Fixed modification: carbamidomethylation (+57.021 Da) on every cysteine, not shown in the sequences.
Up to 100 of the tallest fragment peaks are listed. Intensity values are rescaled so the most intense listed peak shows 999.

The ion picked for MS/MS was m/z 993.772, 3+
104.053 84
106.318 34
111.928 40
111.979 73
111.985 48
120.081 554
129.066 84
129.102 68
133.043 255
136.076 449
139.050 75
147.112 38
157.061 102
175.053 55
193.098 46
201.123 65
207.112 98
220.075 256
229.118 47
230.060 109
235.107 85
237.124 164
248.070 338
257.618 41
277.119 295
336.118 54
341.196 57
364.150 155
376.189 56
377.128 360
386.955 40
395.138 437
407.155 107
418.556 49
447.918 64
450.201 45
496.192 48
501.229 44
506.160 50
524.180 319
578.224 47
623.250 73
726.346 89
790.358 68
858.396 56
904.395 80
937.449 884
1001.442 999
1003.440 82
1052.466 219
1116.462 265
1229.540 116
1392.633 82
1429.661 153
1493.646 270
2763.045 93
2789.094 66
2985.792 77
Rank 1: CSFEVAGYDLGMGVTYLDPNSSQM(ox)GHK, probability 0.99
Mods: oxidation on M24 | Chemical formula: C127H191N33O44S3 | Calculated mass: 2978.2885 Da | Share of listed intensity explained: 80% | Backbone bonds with an ion: 13 of 26 | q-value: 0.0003 | Source protein: Ornithine carbamoyltransferase (argF, S6A930) | Residues: 70-96 | Residues the ladder does not order: C1-S2, A6-V14, S21-M24, G25-H26
Annotated peaks: [(104.053, "immonium M"), (120.081, "immonium F"), (129.066, "int. AG"), (129.102, "y1-H2O"), (133.043, "a1"), (136.076, "immonium Y"), (147.112, "y1"), (201.123, "int. VT"), (207.112, "int. SF-CO"), (220.075, "a2"), (229.118, "int. EV"), (230.060, "b2-H2O"), (235.107, "int. SF"), (248.070, "b2"), (277.119, "int. FE"), (336.118, "int. GYD"), (341.196, "y3"), (364.150, "int. SFE"), (376.189, "int. FEV"), (377.128, "b3-H2O"), (395.138, "b3"), (407.155, "int. AGYD"), (501.229, "y9++"), (524.180, "b4"), (623.250, "b5"), (790.358, "y7"), (904.395, "y8"), (937.449, "y9-CH4SO"), (1001.442, "y9"), (1116.462, "y10"), (1229.540, "y11"), (1392.633, "y12"), (1493.646, "y13")]

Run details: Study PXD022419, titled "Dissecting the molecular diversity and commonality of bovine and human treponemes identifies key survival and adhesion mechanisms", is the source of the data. Experimental condition: organism: Treponema pedis; material: cell pellet. Proteins were digested with trypsin. The instrument in this experiment was Q Exactive.